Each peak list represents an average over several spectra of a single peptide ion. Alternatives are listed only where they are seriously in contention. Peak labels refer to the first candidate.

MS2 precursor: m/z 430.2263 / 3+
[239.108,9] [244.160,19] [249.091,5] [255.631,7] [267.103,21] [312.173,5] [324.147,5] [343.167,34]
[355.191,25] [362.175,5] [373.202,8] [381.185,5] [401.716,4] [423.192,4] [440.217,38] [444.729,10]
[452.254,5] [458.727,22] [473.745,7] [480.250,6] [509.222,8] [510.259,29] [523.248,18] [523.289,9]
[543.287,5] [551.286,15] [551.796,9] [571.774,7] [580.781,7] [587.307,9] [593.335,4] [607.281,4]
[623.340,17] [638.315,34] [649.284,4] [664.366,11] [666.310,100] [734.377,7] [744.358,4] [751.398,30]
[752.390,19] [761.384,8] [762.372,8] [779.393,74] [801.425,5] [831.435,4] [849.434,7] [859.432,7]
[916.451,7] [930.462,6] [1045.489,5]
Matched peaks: 666.310 b(6), 779.393 b(7), 440.217 b(4), 343.167 b(3), 638.315 a(6), 751.398 a(7), 510.259 y(4), 355.191 y(3)-H2O, 458.727 b(8)^2, 267.103 internal HE, 752.390 a(7) isotope, 244.160 y(2), 523.248 b(9)^2, 623.340 y(5), 587.307 y(10)^2, 551.796 y(9)^2, 239.108 internal HE-CO, 761.384 b(7)-H2O, 373.202 y(3), 509.222 internal ELHE, 762.372 b(7)-NH3, 916.451 b(8), 571.774 b(10)^2, 255.631 y(4)^2, 849.434 y(7), 473.745 y(8)^2, 734.377 y(6)-H2O, 480.250 internal RPPE, 543.287 y(9)-NH3^2, 324.147 internal PPE, 312.173 y(5)^2, 1045.489 b(9), 249.091 internal HE-H2O, 649.284 b(6)-NH3, 423.192 b(4)-NH3
ID: DARPPELHEPK
Reliability: near certain, 99%
Runners-up: nothing close
Modified residues: none
Bond coverage: 9 of 10
Residues whose order the peaks leave open: P5-E6

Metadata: The material is from Zea mays. How were the ions fragmented? By CID.